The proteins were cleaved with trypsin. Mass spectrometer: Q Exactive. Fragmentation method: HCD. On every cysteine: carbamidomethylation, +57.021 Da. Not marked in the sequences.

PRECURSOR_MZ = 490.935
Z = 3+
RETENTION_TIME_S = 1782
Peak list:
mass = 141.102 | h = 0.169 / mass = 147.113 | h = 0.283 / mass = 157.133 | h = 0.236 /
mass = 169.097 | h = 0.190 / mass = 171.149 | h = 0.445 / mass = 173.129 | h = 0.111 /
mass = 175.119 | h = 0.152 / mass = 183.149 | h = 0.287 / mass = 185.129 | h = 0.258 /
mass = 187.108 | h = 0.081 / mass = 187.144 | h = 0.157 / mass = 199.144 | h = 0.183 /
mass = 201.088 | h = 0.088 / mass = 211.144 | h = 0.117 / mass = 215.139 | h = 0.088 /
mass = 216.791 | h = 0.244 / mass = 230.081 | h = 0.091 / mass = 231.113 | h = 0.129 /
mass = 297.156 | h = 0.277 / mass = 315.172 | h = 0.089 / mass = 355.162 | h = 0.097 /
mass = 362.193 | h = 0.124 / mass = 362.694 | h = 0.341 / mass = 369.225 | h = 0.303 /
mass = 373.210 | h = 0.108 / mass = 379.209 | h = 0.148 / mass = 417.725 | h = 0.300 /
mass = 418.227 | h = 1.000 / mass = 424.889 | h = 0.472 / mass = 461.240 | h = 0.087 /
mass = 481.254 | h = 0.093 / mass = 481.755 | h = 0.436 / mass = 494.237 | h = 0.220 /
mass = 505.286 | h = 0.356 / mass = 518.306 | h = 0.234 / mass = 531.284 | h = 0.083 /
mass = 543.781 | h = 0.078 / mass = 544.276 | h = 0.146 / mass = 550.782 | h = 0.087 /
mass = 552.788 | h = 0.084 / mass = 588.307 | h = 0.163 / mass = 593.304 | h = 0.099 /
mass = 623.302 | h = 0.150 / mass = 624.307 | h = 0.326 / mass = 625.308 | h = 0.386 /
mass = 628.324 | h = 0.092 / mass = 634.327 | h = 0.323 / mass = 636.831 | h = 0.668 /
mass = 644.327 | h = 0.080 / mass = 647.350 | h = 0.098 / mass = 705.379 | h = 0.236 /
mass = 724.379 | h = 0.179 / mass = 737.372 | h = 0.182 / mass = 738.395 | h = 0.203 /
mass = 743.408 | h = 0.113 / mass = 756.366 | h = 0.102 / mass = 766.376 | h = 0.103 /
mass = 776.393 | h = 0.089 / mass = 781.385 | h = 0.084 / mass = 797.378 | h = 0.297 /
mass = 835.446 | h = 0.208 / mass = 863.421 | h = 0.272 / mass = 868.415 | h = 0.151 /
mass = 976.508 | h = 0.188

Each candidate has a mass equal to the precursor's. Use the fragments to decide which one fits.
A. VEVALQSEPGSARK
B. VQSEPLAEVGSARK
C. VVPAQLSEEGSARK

C

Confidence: high, 99%
Peak annotations: {"y12^2": 636.831, "y12^3": 424.889, "a2": 171.149, "y1": 147.113, "PAQ internal": 297.156, "y8": 863.421, "y5": 518.306, "y9": 976.508, "b2": 199.144, "y11^2": 588.307, "y10-NH3^2": 544.276, "y6": 647.350, "y12-NH3^2": 628.324, "y7": 776.393, "y6-H2O^2": 315.172, "y10^2": 552.788, "y10-H2O^2": 543.781}